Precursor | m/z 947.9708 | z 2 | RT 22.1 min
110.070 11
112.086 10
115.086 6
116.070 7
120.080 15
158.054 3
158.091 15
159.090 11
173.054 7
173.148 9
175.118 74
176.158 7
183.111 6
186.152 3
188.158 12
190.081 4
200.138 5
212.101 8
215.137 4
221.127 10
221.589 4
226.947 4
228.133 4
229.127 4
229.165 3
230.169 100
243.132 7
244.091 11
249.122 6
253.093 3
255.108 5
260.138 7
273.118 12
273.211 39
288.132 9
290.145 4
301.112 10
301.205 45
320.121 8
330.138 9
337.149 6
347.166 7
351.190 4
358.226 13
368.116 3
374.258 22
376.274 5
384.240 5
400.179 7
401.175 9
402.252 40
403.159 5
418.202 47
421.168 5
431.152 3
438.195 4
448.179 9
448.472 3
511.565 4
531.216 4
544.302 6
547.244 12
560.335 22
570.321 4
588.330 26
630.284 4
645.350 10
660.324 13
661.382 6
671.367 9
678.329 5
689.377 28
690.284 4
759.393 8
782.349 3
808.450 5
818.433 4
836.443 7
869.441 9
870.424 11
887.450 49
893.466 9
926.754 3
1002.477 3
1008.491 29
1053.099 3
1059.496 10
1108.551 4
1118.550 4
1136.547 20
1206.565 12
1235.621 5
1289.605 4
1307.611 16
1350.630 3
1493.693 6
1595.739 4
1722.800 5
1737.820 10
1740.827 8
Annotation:
mz,ion
175.118,y1
290.145,y2
347.166,y3
418.202,y4
547.244,y5
660.324,y6
759.393,y7
887.450,y8
1002.477,y9
1059.496,y10
1206.565,y11
1307.611,y12
1493.693,y13
301.205,b1
402.252,b2
588.330,b3
689.377,b4
836.443,b5
893.466,b6
1008.491,b7
1136.547,b8
1235.621,b9
158.091,y1-NH3
273.118,y2-NH3
330.138,y3-NH3
401.175,y4-NH3
869.441,y8-H2O
870.424,y8-NH3
1289.605,y12-H2O
384.240,b2-H2O
570.321,b3-H2O
671.367,b4-H2O
818.433,b5-H2O
273.211,a1
374.258,a2
560.335,a3
661.382,a4
808.450,a5
1108.551,a8
173.054,int(GD)
200.138,int(QV-CO)
215.137,int(LE-CO)
221.127,int(TF-CO)
228.133,int(QV)
243.132,int(LE)
244.091,int(DQ)
249.122,int(TF)
260.138,int(TW-CO)
288.132,int(TW)
301.112,int(GDQ)
320.121,int(FGD)
400.179,int(GDQV)
421.168,int(TFGD)
448.179,int(FGDQ)
112.086,R-NH3 immonium
120.080,F immonium
159.090,W immonium
230.169,whole tag
Leading candidate: [TMT6plex]-ATWTFGDQVLEAGDR (very strong, 99%)
Molecular formula: C81[13C]4H128N21[15N]O27
Theoretical neutral mass: 1893.9424 Da
Cleavages seen: 14 of 14
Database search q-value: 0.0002
Order not shown by the fragments: none

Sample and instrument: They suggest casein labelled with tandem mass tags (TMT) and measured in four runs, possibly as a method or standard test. Digested with trypsin. Ion dissociation was performed by HCD.